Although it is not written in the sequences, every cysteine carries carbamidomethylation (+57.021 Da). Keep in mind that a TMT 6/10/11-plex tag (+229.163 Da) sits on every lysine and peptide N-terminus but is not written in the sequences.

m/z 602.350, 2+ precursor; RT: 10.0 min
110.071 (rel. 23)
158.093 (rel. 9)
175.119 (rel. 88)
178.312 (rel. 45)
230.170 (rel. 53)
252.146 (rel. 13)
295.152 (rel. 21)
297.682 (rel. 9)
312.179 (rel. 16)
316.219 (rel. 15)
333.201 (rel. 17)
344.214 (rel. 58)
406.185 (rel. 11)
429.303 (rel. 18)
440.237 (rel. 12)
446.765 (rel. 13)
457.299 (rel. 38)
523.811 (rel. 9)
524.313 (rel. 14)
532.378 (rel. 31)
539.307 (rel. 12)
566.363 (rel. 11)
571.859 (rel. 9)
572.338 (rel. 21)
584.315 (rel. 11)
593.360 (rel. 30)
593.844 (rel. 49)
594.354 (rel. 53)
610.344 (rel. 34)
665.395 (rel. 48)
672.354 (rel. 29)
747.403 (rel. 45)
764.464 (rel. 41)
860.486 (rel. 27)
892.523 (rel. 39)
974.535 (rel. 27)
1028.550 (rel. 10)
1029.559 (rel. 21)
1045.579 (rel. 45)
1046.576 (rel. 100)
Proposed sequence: NLHAVQHR - 99%
Chemical formula: C49[13C]4H87N18[15N]O13
Explained intensity: 59%
Bonds covered: 7 of 7
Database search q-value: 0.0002
Precursor neutral mass: 1202.685 Da
Order not shown by the fragments: none
Peak annotations: imm(H) (110.071), y1-NH3 (158.093), y1 (175.119), whole tag (230.170), y2-NH3 (295.152), y2 (312.179), a1 (316.219), b4 2+ (333.201), b1 (344.214), a2 (429.303), y3 (440.237), b6 2+ (446.765), b2 (457.299), y4 (539.307), a3 (566.363), b3 (594.354), y5 (610.344), b4 (665.395), y6 (747.403), b5 (764.464), y7 (860.486), b6 (892.523)

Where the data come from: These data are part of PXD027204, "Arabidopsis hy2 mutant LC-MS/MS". Taxonomy: Arabidopsis thaliana. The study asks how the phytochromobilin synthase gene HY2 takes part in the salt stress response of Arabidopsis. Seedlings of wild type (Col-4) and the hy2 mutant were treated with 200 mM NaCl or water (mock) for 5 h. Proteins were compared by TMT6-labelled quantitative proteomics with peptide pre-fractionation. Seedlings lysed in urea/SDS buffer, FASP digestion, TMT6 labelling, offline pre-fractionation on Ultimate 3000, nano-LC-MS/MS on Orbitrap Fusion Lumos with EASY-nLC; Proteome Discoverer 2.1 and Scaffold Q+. Conditions of this sample: strain: Col-4; material: seedlings; genotype: wild type; medium: half-strength Murashige and Skoog, 1% sucrose, agar; fraction: 5. Digestion: trypsin. Acquisition: HCD on Orbitrap Fusion Lumos.